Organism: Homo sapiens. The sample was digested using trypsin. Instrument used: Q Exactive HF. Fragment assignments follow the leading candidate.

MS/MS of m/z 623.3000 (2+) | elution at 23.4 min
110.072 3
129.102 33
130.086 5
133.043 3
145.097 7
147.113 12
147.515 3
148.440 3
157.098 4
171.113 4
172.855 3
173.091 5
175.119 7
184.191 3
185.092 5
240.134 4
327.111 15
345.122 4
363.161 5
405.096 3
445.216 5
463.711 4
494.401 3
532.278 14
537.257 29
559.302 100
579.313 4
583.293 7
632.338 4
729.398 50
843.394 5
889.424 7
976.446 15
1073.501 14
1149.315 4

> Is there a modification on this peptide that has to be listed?
Yes, it carries carbamidomethylation on C5.

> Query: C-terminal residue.
K = lysine.

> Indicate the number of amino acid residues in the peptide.
11 amino acid residues.

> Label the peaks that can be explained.
129.10 y1-H2O, 130.09 y1-NH3, 133.04 imm. C(cam), 145.10 a2, 147.11 y1, 173.09 b2, 327.11 int(PSC(cam)-H2O), 345.12 int(PSC(cam)), 445.22 y7^2, 537.26 y9^2, 583.29 int(PPEMK), 632.34 y5, 729.40 y6, 889.42 y7, 976.45 y8, 1073.50 y9

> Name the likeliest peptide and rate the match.
ATPSC(cam)PPEMKK
Chance of being right: 0.99

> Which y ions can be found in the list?
y1, y5, y6, y7, y8 and y9.

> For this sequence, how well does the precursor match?
The error is -3.1 ppm, given a calculated m/z of 623.3019.

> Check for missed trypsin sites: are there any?
Uncut after K10; total 1.